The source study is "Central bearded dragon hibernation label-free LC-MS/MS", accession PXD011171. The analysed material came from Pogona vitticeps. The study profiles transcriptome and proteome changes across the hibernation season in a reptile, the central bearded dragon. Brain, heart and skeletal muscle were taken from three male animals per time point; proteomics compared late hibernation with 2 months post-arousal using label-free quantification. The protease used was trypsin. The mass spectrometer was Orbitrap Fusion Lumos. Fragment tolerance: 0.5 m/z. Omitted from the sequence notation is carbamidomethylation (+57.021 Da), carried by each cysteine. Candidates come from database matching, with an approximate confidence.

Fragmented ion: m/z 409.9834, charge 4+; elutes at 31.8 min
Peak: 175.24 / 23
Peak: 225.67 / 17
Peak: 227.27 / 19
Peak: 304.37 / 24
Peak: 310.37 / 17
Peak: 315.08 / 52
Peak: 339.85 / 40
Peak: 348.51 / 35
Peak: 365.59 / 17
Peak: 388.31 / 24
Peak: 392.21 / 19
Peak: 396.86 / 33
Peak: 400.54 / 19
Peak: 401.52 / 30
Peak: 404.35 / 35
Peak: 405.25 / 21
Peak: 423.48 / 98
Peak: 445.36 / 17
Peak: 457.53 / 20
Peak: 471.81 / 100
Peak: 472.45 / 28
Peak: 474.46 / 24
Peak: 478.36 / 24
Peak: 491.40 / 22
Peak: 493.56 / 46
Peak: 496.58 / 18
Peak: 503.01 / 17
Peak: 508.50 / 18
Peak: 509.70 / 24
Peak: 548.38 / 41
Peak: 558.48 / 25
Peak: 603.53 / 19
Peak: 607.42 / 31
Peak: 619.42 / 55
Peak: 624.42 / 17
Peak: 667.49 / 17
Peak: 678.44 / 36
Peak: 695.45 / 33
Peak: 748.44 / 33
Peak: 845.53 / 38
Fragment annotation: y1 +R 175.24 | y3 +TK 404.35 | y4 +S 491.40 | y5 +G 548.38 | y6 +A 619.42 | y6 2+ 310.37 | y7 +E 748.44 | y8 +P 845.53 | y8 2+ 423.48 | y9 2+ +P 471.81 | y9 3+ 315.08 | b5 624.42 | b6 +A 695.45 | b6 2+ 348.51 | b7 2+ +P 396.86 | b8 2+ +P 445.36 | b4-NH3 478.36 | b5-NH3 607.42 | b6-NH3 678.44 | a6 667.49
Assignment: KRPLEAPPEAGSTKR, probability 99%
Calculated mass: 1635.9057 Da
Mass error: -0.7 ppm
Bonds covered: 9 of 14
Source protein: RNA-binding protein Nova-1 isoform X1 (NOVA1, A0A6J0T928)
Neutral mass: 1635.904 Da
Order not fixed by the main ion series: K1-E5, T13-K14